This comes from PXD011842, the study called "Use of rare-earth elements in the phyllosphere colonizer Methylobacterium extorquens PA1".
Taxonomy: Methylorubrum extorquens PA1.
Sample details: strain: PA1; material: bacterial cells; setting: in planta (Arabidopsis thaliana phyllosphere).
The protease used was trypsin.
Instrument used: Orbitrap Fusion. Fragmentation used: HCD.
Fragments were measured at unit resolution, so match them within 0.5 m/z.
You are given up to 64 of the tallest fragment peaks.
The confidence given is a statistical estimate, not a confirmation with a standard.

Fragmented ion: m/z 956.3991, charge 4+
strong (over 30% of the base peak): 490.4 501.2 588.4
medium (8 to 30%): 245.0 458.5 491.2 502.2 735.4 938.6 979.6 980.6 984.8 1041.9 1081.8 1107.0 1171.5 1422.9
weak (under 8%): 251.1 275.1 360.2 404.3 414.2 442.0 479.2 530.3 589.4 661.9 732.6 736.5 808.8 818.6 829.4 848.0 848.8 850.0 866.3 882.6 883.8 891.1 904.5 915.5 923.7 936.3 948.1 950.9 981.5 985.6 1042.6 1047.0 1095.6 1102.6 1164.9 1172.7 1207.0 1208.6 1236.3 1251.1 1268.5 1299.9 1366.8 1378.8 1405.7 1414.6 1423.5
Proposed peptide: WKVGDEVIVHC[+57.0215]NQDDGDDEEC[+57.0215]NGGDPM[+15.9949]FSPTQR
Est. probability: 90%
Next best: none close
Chemical formula: C156H232N46O61S3; Error: +1.2 ppm; Bond coverage: 10 of 32
Annotation: y4^2 (251.1), y3 (404.3), b3 (414.2), y8^2 (490.4), y4 (501.2), y4 isotope (502.2), y5 (588.4), y5 isotope (589.4), y6 (735.4), y6 isotope (736.5), y7 (882.6), y8 (979.6), y8 isotope (980.6), b17^2 (984.8), b18^2 (1041.9), y11 (1208.6), b25^2 (1422.9)